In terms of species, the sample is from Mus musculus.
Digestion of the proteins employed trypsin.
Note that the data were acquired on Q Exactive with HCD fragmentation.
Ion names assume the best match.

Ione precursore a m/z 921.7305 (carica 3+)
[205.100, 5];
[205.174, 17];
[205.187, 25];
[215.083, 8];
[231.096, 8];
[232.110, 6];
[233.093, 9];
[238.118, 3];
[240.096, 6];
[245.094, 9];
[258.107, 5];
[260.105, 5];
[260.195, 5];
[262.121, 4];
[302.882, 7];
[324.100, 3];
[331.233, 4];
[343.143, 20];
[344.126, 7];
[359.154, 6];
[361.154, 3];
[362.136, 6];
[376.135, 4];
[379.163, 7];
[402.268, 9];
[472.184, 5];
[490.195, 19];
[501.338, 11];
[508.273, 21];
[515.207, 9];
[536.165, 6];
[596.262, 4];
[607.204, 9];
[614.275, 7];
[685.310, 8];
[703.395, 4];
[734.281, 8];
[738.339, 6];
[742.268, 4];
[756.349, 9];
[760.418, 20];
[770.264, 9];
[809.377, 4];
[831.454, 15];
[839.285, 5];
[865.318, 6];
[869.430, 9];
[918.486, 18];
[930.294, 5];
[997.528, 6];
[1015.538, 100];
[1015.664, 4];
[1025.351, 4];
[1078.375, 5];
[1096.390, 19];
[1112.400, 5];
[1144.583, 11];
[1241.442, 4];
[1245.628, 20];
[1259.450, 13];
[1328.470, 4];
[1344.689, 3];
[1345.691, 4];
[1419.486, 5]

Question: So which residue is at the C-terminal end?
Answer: Lysine (K).

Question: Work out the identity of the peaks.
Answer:
mz,ion
260.195,y2
331.233,y3
402.268,y4
501.338,y5
703.395,y7
760.418,y8
831.454,y9
918.486,y10
1015.538,y11
508.273,y11^2
1144.583,y12
1245.628,y13
1344.689,y14
233.093,b2
362.136,b3
490.195,b4
734.281,b6
865.318,b7
1025.351,b8
1096.390,b9
1259.450,b10
1419.486,b11
997.528,y11-H2O
215.083,b2-H2O
344.126,b3-H2O
472.184,b4-H2O
1078.375,b9-H2O
1241.442,b10-H2O
205.100,a2
231.096,internal TE
232.110,internal C[Carbamidomethyl]V-CO
240.096,internal EQ-H2O
245.094,internal PM[Oxidation]
258.107,internal EQ
260.105,internal C[Carbamidomethyl]V
324.100,internal YC[Carbamidomethyl]
343.143,internal C[Carbamidomethyl]VT-H2O
359.154,internal TEQ
361.154,internal C[Carbamidomethyl]VT
376.135,internal PM[Oxidation]M
515.207,internal PSAGSD
536.165,internal PM[Oxidation]MC[Carbamidomethyl]
607.204,internal PM[Oxidation]MC[Carbamidomethyl]A
770.264,internal PM[Oxidation]MC[Carbamidomethyl]AY
1345.691,y14+i

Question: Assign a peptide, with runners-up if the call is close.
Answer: MTEQPM[Oxidation]MC[Carbamidomethyl]AYC[Carbamidomethyl]VTEPSAGSDVAAIK (confidence 0.90); else MTEQPMM[Oxidation]C[Carbamidomethyl]AYC[Carbamidomethyl]VTEPSAGSDVAAIK (confidence 0.10)

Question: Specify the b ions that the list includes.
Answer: b2, b3, b4, b6, b7, b8, b9, b10 and b11.

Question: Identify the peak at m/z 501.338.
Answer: Ion y5 is the peak at m/z 501.338: the last 5 residues (VAAIK), charge 1+.

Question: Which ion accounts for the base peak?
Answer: m/z 1015.538 corresponds to y11, i.e. the last 11 residues (PSAGSDVAAIK), charge 1+.